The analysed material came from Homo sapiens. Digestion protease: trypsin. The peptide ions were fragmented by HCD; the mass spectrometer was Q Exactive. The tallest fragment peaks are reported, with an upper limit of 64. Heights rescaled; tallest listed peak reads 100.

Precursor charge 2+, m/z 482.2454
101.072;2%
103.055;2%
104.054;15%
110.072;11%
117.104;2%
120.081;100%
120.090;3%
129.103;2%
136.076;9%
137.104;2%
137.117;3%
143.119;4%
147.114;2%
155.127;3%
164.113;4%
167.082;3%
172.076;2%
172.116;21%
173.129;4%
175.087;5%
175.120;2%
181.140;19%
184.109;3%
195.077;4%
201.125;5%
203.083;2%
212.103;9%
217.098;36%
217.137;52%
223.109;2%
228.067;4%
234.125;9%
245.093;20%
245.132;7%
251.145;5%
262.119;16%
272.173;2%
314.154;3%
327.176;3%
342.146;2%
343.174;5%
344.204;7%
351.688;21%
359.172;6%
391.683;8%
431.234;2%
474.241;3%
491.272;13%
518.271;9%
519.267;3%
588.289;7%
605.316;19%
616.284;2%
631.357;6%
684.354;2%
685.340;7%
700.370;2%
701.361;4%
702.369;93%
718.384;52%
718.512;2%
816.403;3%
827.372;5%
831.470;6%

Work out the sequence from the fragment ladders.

The precursor ion (m/z 482.2454, charge 2+) has a neutral mass of 962.476 Da.

Take water plus a proton (19.018) as the start and read the y series from the C-terminus:
y1 181.140: +162.122 = R(+6.02)
y2 344.204: +163.064 = Y
y3 491.272: +147.068 = F
y4 605.316: +114.044 = N
y5 702.369: +97.053 = P
Remaining mass between the last y ion and MH+: 261.11 = possibly F + N

b series (read from the N-terminus; start 1.007, a proton):
b2 262.119: +261.112 = possibly F + N
b3 359.172: +97.053 = P

Result: [261.112]PNFYR(+6), incomplete where a mass is shown.

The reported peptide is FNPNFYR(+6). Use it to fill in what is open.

261.112 Da is FN, whose residues add up to 261.111.
Peptide mass: 962.471 Da (calculated).

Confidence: 99%
Annotated peaks: F immonium (120.081) | y5 (702.369) | y5²⁺ (351.688) | b2-NH3 (245.093) | y4 (605.316) | y1 (181.140) | b2 (262.119) | y3 (491.272) | Y immonium (136.076) | internal NP (212.103) | a2 (234.125) | y5-NH3 (685.340) | y2 (344.204) | y4-NH3 (588.289) | b3 (359.172) | y5-NH3²⁺ (343.174) | y1-NH3 (164.113) | y3-NH3 (474.241) | internal NP-CO (184.109) | y2-NH3 (327.176) | b3-NH3 (342.146)